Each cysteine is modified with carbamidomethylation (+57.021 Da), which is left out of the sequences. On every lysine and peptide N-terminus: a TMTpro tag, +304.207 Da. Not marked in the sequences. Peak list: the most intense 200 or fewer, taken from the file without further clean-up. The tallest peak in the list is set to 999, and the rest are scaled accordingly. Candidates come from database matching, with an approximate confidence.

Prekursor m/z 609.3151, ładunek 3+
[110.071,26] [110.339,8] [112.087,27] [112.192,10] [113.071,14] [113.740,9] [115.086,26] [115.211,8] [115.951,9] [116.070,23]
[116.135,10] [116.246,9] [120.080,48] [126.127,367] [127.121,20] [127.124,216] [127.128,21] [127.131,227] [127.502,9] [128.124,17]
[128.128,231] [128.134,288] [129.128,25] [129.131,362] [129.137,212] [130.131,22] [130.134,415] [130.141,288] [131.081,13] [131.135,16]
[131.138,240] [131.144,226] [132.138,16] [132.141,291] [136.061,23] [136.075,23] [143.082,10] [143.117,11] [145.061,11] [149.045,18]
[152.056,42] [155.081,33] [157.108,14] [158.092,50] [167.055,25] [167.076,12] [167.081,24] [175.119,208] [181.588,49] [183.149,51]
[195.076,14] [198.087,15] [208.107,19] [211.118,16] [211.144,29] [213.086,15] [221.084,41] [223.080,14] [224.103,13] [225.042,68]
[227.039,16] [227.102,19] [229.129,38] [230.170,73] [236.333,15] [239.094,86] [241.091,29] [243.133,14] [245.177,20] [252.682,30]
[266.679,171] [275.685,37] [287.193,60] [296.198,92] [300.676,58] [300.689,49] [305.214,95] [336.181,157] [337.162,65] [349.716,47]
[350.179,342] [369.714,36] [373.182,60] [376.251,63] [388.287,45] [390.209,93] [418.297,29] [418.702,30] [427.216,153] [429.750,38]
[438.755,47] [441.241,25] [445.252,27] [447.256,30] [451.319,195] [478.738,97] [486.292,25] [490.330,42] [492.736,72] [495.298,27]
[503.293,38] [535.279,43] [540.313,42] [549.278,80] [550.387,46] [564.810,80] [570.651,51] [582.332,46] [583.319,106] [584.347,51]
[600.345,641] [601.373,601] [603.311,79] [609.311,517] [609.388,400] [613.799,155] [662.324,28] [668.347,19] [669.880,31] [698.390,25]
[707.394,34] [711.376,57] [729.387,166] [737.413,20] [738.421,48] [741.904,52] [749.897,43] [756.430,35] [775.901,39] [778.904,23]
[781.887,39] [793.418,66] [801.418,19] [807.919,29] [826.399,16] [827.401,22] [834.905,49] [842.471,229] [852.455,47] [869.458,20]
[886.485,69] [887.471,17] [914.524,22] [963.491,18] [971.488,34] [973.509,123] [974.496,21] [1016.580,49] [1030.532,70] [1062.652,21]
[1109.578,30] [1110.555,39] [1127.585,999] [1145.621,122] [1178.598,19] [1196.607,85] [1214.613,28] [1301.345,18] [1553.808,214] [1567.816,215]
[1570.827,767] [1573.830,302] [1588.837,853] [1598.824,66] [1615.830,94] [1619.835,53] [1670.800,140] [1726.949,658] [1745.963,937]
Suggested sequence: CYNIELMLFYR
Confidence in the match: fairly high
Competing matches: n/a
Formula: C78[13C]7H129N17[15N]2O21S2
Calculated monoisotopic mass: 1824.9227 Da
Precursor mass error: +0.4 ppm
Explained intensity: 29%
Backbone bonds with an ion: 5 of 10
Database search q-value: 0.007
Protein: X-linked interleukin-1 receptor accessory protein-like 2 (Il1rapl2, Q9ERS6)
Species: Mus musculus
Precursor neutral mass: 1824.923 Da
Stretches of unproven order: C1-I4, M7-L8, F9-Y10
Interpreted peaks: 112.087 -> R-NH3 immonium, 120.080 -> F immonium, 126.127 -> tag reporter, 127.121 -> tag reporter, 127.124 -> tag reporter, 127.128 -> tag reporter, 127.131 -> tag reporter, 128.124 -> tag reporter, 128.128 -> tag reporter, 128.134 -> tag reporter, 129.128 -> tag reporter, 129.131 -> tag reporter, 129.137 -> tag reporter, 130.131 -> tag reporter, 130.134 -> tag reporter, 130.141 -> tag reporter, 131.135 -> tag reporter, 131.138 -> tag reporter, 131.144 -> tag reporter, 132.138 -> tag reporter, 132.141 -> tag reporter, 136.075 -> Y immonium, 157.108 -> y1-H2O, 158.092 -> y1-NH3, 175.119 -> y1, 243.133 -> y3^2, 305.214 -> whole tag, 603.311 -> precursor-H2O^3, 609.311 -> precursor^3, 729.387 -> y5, 842.471 -> y6, 971.488 -> y7

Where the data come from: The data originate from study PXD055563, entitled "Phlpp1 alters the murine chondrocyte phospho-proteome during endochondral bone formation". The biological source of the sample is Mus musculus. Recorded for this sample: material: chondrocytes; extract: phosphopeptide enriched (Fe-NTA); fraction: 08. Proteolysis was carried out with trypsin. Instrument = Orbitrap Fusion Lumos.